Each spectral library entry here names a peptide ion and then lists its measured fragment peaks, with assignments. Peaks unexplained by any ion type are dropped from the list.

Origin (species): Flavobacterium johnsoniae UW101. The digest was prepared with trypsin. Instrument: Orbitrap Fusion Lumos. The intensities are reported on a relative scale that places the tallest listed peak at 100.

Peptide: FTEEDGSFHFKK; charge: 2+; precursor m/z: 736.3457
[
peak 129.102 47 [y1-H2O]
peak 130.086 13 [y1-NH3]
peak 147.113 41 [y1]
peak 203.103 17 [internal TE-CO]
peak 213.087 17 [internal TE-H2O]
peak 221.128 100 [a2]
peak 231.098 25 [internal TE]
peak 231.113 65 [b2-H2O]
peak 241.082 17 [internal EE-H2O]
peak 249.124 59 [b2]
peak 259.093 13 [internal EE]
peak 275.208 23 [y2]
peak 276.171 21 [internal FK]
peak 285.135 15 [internal FH]
peak 360.156 28 [b3-H2O]
peak 378.166 10 [b3]
peak 422.277 37 [y3]
peak 432.201 7 [internal FHF]
peak 538.763 7 [y9-H2O 2+]
peak 547.768 18 [y9 2+]
peak 559.335 23 [y4]
peak 603.284 27 [y10-H2O 2+]
peak 612.292 13 [y10 2+]
peak 653.807 14 [y11-H2O 2+]
peak 662.814 31 [y11 2+]
peak 706.405 10 [y5]
peak 727.344 10 [parent-H2O 2+]
peak 793.438 9 [y6]
peak 850.458 72 [y7]
peak 965.485 87 [y8]
peak 1050.421 15 [b9]
peak 1076.516 26 [y9-H2O]
peak 1094.526 64 [y9]
peak 1205.561 18 [y10-H2O]
peak 1206.555 19 [y10-NH3]
peak 1223.568 86 [y10]
peak 1324.616 22 [y11]
]
Assignment confidence: very high, 99%